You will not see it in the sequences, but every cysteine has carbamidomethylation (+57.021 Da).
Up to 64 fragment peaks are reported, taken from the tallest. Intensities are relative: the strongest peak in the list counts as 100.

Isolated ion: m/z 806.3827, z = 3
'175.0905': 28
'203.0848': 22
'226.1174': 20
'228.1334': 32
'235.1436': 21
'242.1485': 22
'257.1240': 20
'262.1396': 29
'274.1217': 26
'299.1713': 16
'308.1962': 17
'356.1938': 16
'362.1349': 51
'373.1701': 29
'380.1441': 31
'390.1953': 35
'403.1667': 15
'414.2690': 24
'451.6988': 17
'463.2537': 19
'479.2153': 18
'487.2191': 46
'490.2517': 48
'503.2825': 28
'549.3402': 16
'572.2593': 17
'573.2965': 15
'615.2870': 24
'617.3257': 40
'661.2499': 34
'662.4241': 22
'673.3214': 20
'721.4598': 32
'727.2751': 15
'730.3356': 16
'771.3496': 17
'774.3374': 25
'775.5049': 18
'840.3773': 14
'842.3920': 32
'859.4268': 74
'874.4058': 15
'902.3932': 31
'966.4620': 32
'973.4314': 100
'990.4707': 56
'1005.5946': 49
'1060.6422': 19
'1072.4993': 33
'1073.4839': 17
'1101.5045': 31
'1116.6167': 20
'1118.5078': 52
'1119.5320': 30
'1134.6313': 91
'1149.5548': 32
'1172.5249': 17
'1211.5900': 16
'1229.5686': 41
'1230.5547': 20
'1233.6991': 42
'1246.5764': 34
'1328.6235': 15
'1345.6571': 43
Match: MAAEEELQAVVQQMNQNLQDK 99%
Mods: none
Molecular formula: C99H165N29O37S2
Monoisotopic mass: 2416.1363 Da
Matched intensity: 51%
Cleavages seen: 15 of 20
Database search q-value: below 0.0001
Neutral mass: 2416.126 Da
Annotation: 175.0905: a2, 203.0848: b2, 228.1334: int VQ, 242.1485: int LQ, 257.1240: int QQ, 262.1396: y2, 274.1217: b3, 299.1713: int QAV, 356.1938: int VQQ, 373.1701: y3-NH3, 390.1953: y3, 403.1667: b4, 487.2191: y8-NH3++, 503.2825: y4, 615.2870: y10-NH3++, 617.3257: y5, 661.2499: b6, 774.3374: b7, 842.3920: y7-NH3, 859.4268: y7, 902.3932: b8, 973.4314: b9, 990.4707: y8, 1072.4993: b10, 1101.5045: y9-NH3, 1229.5686: y10-NH3, 1246.5764: y10, 1328.6235: y11-NH3, 1345.6571: y11
Probably mixed in: ESYVETELIFALAK (2+), giving 380.1441: b3, 479.2153: b4, 549.3402: y5, 662.4241: y6, 775.5049: y7, 1005.5946: y9, 1211.5900: b10

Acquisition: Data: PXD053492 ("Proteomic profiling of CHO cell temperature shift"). Organism of origin: Cricetulus griseus. The sample: strain: CHO-K1 (monoclonal antibody producing); material: cells; medium: SFM-II; treatment: temperature shift to 31 °C. The proteins underwent trypsin digestion. Fragmentation by HCD; spectra measured on Orbitrap Eclipse.